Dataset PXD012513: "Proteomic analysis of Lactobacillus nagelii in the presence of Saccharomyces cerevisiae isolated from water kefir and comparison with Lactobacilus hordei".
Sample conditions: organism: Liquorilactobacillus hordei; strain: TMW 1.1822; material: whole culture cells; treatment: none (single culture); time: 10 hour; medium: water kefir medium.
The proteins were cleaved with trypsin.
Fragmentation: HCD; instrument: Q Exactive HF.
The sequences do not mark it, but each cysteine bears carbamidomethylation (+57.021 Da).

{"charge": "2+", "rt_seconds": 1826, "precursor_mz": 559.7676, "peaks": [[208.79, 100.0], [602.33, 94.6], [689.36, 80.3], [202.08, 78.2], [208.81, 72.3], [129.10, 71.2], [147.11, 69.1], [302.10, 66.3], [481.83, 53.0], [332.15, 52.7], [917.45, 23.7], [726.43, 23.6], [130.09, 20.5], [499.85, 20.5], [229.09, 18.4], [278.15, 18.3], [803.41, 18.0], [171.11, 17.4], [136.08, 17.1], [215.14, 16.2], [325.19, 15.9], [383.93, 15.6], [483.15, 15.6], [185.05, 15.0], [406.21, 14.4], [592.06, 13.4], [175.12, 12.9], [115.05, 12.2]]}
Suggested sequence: SNNNSPVQMK
Est. probability: 0.99
Modified residues: none
Formula: C44H75N15O17S
Error: +1.8 ppm
Share of listed intensity explained: 51%
Bonds covered: 7 of 9
Species: Liquorilactobacillus hordei
Cleavage: one end was not made by the enzyme
Order not fixed by the main ion series: S1-N2, P6-V7
Explained peaks: 129.10 y1-H2O, 130.09 y1-NH3, 147.11 y1, 185.05 b2-NH3, 202.08 b2, 229.09 internal-NN, 278.15 y2, 325.19 internal-PVQ, 406.21 y3, 602.33 y5, 689.36 y6, 803.41 y7, 917.45 y8